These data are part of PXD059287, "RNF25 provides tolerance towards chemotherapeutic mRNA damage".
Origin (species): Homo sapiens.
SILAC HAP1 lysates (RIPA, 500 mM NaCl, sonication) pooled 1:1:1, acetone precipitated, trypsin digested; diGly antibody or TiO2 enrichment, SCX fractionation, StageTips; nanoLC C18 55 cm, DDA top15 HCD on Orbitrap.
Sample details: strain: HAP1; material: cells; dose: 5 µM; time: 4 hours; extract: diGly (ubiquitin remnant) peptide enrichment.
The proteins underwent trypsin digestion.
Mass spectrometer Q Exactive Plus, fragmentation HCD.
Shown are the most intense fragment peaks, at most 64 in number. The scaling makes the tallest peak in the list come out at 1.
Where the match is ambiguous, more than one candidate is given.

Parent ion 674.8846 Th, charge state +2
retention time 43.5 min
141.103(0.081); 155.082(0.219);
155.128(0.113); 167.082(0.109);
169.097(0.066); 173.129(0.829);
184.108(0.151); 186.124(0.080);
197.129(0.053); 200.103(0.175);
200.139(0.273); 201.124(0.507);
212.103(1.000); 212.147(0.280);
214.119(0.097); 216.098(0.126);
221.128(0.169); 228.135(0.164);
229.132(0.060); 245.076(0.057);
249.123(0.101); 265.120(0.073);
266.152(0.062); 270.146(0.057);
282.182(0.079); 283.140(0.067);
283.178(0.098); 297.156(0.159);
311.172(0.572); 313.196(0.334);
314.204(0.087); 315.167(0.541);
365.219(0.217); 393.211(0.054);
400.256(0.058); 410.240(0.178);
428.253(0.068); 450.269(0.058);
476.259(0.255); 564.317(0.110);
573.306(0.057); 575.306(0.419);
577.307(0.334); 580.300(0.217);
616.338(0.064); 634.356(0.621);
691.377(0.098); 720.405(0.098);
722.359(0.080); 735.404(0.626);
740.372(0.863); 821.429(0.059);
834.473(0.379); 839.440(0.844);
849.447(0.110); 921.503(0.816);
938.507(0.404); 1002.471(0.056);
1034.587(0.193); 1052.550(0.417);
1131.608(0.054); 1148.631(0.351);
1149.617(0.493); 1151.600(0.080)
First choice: TVNLSVTPSPAPR(+10)
Estimated confidence: 0.90
Other possibilities: -
Chemical formula: C52[13C]6H99N13[15N]4O19
Calculated mass: 1347.7386 Da
Backbone bonds with an ion: 8 of 12
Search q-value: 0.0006
Source protein: Phosphatase and actin regulator 4 (PHACTR4, Q8IZ21)
Residues: 220-232
Observed mass: 1347.755 Da
Order taken from the database: T1-V2, P8-S9, P10-A11, P12-R13
Peak assignments: {"a(2)": 173.13, "b(2)": 201.12, "internal PAP": 266.15, "y(2)": 282.18, "b(3)-H2O": 297.16, "b(3)": 315.17, "a(4)": 400.26, "b(4)-H2O": 410.24, "b(4)": 428.25, "y(4)": 450.27, "y(6)": 634.36, "y(7)": 735.40, "y(8)": 834.47, "y(9)": 921.50, "y(10)": 1034.59, "y(11)-NH3": 1131.61, "y(11)": 1148.63}